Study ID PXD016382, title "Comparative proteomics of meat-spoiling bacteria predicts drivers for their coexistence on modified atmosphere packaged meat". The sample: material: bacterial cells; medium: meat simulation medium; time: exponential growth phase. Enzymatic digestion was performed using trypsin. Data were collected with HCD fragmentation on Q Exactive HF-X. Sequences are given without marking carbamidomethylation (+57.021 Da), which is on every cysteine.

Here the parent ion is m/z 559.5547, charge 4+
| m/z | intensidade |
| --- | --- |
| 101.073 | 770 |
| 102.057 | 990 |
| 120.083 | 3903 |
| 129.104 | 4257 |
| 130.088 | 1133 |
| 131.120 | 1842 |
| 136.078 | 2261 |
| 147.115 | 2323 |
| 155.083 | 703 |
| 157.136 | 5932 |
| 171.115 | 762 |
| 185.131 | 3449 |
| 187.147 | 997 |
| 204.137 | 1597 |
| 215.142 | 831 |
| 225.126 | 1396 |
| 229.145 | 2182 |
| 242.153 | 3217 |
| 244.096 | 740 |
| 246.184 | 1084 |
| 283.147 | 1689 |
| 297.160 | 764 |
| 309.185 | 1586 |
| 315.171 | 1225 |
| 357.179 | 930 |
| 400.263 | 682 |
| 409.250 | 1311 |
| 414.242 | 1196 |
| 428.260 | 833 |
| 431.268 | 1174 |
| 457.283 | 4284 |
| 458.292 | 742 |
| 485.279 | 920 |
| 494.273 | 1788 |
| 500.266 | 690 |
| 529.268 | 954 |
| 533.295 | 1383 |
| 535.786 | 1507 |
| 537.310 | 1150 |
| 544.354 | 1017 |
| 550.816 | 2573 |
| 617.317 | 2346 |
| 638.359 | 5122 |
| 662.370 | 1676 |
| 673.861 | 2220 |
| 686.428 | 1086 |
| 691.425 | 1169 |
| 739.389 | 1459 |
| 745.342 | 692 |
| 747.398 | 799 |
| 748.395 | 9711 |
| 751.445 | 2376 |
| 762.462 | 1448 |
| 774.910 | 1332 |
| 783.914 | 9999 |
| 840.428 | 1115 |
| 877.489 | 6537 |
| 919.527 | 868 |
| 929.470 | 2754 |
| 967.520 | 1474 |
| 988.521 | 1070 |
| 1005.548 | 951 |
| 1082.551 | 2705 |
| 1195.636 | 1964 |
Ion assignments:
* 147.115 = y1 +K
* 204.137 = y2 +G
* 457.283 = y5 +PGV
* 229.145 = y5²⁺
* 500.266 = b9²⁺
* 535.786 = b10²⁺ +A
* 617.317 = b11²⁺ +Y
* 673.861 = b12²⁺ +L
* 747.398 = b13²⁺ +F
* 840.428 = b15²⁺ +EG
* 129.104 = y1-H2O
* 130.088 = y1-NH3
* 101.073 = immonium Q
* 102.057 = immonium E
* 120.083 = immonium F
* 136.078 = immonium Y
Match: NLQHGQLAHAYLFEGVPGVGK
Chance of being right: 0.90
Elemental formula: C102H155N29O28 | Calculated mass: 2234.1596 Da | From protein: DNA polymerase III subunit delta (holB, A0AAW9K3R7) | Position in protein: 21-41 | Protein's organism: Carnobacterium maltaromaticum | Stretches of unproven order: N1-H9, E14-G15, P17-V19
Probable second peptide in the scan: IQDAFINIGK [z=2] - b2 242.153, b3 357.179, y4 431.268, y5 544.354, y6 691.425, y7 762.462, y8 877.489, y9 1005.548